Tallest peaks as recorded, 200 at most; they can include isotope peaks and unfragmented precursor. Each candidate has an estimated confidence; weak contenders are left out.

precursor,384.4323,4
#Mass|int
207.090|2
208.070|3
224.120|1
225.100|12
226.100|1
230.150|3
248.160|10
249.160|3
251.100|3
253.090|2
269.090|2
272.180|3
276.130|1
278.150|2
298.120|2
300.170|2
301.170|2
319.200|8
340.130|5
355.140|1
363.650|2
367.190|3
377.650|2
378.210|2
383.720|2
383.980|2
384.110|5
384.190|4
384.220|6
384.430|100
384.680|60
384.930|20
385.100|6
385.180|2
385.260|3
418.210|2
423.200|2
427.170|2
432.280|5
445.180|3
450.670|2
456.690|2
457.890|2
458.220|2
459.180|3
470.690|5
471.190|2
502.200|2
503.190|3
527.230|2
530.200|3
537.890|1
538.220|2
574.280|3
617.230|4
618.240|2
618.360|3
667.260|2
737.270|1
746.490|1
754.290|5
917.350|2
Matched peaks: y2-H2O = 230.150; y2 = 248.160; b2 = 251.100; y3 = 319.200; y6++ = 378.210; precursor++++ = 384.430; precursor++++ isotope = 384.680; precursor++++ 2nd isotope = 384.930; precursor++++ 3rd isotope = 385.180; y4 = 432.280; b7-NH3++ = 450.670; y11+++ = 457.890; y11+++ isotope = 458.220; b7++ = 459.180; b4 = 503.190; int. HDYN = 530.200; y9++ = 574.280; y5 = 618.360; b7 = 917.350
Rank 1: YSHDYNHWLATK, probability 0.99
Mods: none
Elemental formula: C71H95N19O20
Monoisotopic mass: 1533.7001 Da
Share of listed intensity explained: 66%
Source protein: Carbamoyl-phosphate synthase [ammonia], mitochondrial (Cps1, P07756)
Position in protein: 136-147
Observed mass: 1533.700 Da
Specificity: one end was not made by the enzyme
Stretches of unproven order: Y5-N6, T11-K12

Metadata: Species of origin: Rattus norvegicus. Protease: trypsin. What were the spectra measured on? Q Exactive HF-X.